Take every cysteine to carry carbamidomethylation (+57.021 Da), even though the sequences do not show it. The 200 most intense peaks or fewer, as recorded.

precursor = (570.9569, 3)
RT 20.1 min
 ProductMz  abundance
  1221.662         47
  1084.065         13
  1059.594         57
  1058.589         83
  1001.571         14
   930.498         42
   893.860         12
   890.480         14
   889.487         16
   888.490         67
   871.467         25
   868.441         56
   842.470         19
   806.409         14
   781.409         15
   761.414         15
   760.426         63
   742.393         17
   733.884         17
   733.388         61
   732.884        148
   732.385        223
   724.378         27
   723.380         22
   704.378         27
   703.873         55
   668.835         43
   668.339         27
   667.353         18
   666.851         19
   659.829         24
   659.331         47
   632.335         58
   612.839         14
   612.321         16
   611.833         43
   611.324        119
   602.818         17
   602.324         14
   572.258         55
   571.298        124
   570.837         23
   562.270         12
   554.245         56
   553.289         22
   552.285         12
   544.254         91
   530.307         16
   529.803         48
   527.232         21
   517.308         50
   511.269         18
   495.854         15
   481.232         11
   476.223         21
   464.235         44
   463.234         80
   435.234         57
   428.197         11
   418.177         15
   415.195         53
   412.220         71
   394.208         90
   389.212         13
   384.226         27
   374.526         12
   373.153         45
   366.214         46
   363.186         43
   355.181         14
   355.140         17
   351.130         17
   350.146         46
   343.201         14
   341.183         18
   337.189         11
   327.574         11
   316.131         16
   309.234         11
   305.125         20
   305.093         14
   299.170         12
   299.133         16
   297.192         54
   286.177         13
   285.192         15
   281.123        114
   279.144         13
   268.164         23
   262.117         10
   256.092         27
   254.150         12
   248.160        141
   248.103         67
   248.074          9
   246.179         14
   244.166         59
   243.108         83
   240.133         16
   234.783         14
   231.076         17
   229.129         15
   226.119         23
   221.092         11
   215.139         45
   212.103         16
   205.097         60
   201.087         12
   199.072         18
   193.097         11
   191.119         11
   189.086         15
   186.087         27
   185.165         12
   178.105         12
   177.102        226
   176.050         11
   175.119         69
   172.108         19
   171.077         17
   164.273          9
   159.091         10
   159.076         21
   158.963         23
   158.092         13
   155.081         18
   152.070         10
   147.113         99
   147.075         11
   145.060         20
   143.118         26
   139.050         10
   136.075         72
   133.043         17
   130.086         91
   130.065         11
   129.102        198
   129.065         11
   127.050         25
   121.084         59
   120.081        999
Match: [+43.0058]-GFGGQYGIQKDRVDK (prob. 99%)
Molecular formula: C74H115N23O24 | Calculated monoisotopic mass: 1709.8485 Da | Error: +0.2 ppm | Share of listed intensity explained: 55% | Cleavages seen: 10 of 14 | Taxon: Homo sapiens | Stretches of unproven order: G1-F2, G4-Q5, R12-D14
Peak identities: imm F 120.08 | imm F iso1 121.08 | y1-H2O 129.10 | y1-NH3 130.09 | imm Y 136.08 | y1 147.11 | int(GQ-CO) 158.09 | int(FG-CO) 177.10 | int(FG-CO) iso1 178.11 | int(GQ) 186.09 | int(YG-CO) 193.10 | int(FG) 205.10 | int(YG) 221.09 | int(GGQ) 243.11 | b2 248.10 | int(FGG) 262.12 | int(GIQ) 299.17 | b3 305.13 | y3-H2O 343.20 | y4 517.31 | y9++ 529.80 | y9++ iso1 530.31 | y10-H2O++ 602.32 | y10-NH3++ 602.82 | y10++ 611.32 | y5 632.34 | y11-NH3++ 666.85 | y11-NH3++ iso1 667.35 | y12++ 703.87 | y12++ iso1 704.38 | y13-H2O++ 723.38 | y13++ 732.39 | y13++ iso1 732.88 | y13++ iso2 733.39 | y13++ iso3 733.88 | y6 760.43 | y7-NH3 871.47 | y7 888.49 | y7 iso1 889.49 | y8 1001.57 | y9 1058.59 | y9 iso1 1059.59 | y10 1221.66

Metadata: Organism(s): Homo sapiens. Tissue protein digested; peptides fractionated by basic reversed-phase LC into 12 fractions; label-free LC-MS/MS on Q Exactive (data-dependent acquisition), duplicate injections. Sample details: material: lung tissue; clinical group: lung squamous cell carcinoma tumor; method: label-free LC-MS/MS, Q Exactive, basic reversed-phase fractionation; fraction: bRPLC fraction 10. The digesting enzyme was trypsin. Fragment ions were generated by HCD.